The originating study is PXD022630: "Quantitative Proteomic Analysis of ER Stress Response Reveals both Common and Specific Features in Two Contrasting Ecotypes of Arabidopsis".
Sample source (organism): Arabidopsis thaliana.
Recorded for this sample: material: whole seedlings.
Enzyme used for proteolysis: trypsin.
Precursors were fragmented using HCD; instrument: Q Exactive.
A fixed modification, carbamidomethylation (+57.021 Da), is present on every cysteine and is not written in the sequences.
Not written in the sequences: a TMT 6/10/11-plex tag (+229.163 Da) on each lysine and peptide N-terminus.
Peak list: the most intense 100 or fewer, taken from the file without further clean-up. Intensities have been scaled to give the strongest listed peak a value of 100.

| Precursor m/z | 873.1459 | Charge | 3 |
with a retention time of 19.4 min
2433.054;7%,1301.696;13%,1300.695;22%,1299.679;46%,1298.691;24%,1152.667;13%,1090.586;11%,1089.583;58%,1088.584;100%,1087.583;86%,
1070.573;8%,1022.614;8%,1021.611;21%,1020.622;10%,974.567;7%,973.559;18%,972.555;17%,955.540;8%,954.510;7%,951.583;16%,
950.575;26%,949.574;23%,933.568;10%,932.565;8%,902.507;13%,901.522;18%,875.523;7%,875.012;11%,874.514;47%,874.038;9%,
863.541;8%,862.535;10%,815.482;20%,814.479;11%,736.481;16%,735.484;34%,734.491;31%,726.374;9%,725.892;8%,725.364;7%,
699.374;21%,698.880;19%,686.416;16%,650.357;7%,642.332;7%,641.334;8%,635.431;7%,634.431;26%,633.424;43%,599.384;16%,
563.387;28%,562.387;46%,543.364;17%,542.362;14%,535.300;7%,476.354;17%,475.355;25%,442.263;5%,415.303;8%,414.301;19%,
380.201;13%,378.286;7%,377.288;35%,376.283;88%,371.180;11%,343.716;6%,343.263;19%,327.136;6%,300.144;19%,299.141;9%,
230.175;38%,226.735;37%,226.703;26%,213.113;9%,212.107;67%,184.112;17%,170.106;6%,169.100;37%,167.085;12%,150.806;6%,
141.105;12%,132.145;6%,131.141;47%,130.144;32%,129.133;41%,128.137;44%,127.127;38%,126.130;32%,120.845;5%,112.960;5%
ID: IAQGSQSADPNPAMASQTASVK
Assignment confidence: secure
Modifications: only the fixed ones; Theoretical neutral mass: 2616.3583 Da; Backbone bonds with an ion: 17 of 21; Residues whose order the peaks leave open: P10-N11, P12-M14, Q17-T18
Fragment annotation: {"1088.584": "b9+ 13C", "376.283": "y1+", "1087.583": "b9+", "1089.583": "b9+ 13C2", "131.141": "reporter", "562.387": "y3+", "128.137": "reporter", "633.424": "y4+", "129.133": "reporter", "230.175": "tag ion", "127.127": "reporter", "377.288": "y1+ 13C", "130.144": "reporter", "126.130": "reporter", "563.387": "y3+ 13C", "950.575": "y7+ 13C", "634.431": "y4+ 13C", "475.355": "y2+", "1298.691": "b11+", "949.574": "y7+", "343.263": "b1+", "300.144": "PAM internal", "414.301": "b2+", "901.522": "b7+", "973.559": "b8+ 13C", "972.555": "b8+", "476.354": "y2+ 13C", "951.583": "y7+ 13C2", "686.416": "b5+", "599.384": "b4+", "542.362": "b3+", "380.201": "PNPA internal", "1090.586": "b9+ 13C3", "814.479": "b6+", "371.180": "PAMA internal", "1020.622": "y8+", "862.535": "y6+", "955.540": "b8-NH3+", "863.541": "y6+ 13C", "415.303": "b2+ 13C", "974.567": "b8+ 13C2", "378.286": "y1+ 13C2", "635.431": "y4+ 13C2", "132.145": "reporter 13C", "327.136": "DPN internal"}